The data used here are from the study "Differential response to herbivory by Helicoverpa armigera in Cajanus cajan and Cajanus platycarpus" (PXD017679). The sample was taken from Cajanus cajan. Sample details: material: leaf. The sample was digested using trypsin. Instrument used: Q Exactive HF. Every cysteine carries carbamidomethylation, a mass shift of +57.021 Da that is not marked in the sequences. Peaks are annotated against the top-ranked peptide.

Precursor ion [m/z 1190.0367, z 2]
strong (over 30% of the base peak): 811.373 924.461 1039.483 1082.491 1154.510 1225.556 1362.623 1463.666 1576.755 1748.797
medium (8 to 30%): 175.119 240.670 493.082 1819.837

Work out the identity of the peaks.
175.12 y1 +R | 811.37 y6 | 924.46 y7 +I | 1039.48 y8 +D | 1225.56 y9 +W | 1362.62 y10 +H | 1463.67 y11 +T | 1576.76 y12 +L | 1748.80 y14 +GD | 1819.84 y15 +A | 1082.49 y19^2 | 1154.51 b12

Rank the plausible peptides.
SQGASEAGDLTHWDISFWSER
Match confidence: 99%

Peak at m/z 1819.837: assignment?
The peak at m/z 1819.837 comes from y15, that is, the last 15 residues (AGDLTHWDISFWSER), charge 1+.